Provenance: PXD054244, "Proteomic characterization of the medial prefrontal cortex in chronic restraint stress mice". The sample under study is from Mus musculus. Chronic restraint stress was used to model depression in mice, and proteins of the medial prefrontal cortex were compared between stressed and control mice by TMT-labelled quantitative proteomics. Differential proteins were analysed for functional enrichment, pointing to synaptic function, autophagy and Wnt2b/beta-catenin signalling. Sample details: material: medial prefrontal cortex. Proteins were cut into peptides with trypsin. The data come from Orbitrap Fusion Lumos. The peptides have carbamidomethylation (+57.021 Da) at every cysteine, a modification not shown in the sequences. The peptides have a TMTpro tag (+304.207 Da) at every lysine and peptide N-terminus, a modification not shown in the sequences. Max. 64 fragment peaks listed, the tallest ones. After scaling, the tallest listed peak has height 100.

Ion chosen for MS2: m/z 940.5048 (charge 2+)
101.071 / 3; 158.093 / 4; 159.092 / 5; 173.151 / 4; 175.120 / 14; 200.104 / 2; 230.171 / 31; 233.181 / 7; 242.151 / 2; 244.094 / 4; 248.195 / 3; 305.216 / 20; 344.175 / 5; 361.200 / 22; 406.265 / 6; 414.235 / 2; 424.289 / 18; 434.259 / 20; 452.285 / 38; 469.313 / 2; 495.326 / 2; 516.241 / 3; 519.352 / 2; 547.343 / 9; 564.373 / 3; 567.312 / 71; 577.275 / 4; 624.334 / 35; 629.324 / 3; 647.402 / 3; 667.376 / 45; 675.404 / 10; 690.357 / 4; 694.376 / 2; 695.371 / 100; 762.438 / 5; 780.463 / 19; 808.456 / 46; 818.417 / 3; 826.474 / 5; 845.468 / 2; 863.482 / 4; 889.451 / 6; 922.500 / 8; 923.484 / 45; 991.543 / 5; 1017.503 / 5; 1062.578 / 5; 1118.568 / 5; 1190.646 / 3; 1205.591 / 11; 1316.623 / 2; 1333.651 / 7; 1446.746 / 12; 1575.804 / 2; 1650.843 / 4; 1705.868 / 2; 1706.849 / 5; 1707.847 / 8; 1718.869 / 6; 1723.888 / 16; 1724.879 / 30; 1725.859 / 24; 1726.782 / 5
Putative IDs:
* ELQSTQAQLSEWR - 0.90
Elemental formula: C75[13C]7H131N21[15N]2O27 | Theoretical neutral mass: 1878.9760 Da | Explained intensity: 26% | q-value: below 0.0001 | From protein: Myosin-14 (Myh14, Q6URW6) | Protein's organism: Mus musculus | Residues whose order the peaks leave open: S10-E11
Peak assignments: {"361.200": "y2", "434.259": "b1", "305.216": "cleaved tag", "175.120": "y1", "1446.746": "y12", "1205.591": "y10", "675.404": "b3", "547.343": "b2", "1333.651": "y11", "889.451": "y7", "406.265": "a1", "344.175": "y2-NH3", "762.438": "b4", "1118.568": "y9", "1062.578": "b7", "159.092": "imm(W)", "991.543": "b6", "1017.503": "y8", "690.357": "y5", "577.275": "y4", "158.093": "y1-NH3", "863.482": "b5", "818.417": "y6", "1190.646": "b8", "101.071": "imm(Q)", "647.402": "a3", "519.352": "a2", "1316.623": "y11-NH3", "845.468": "b5-H2O", "1705.868": "b12"}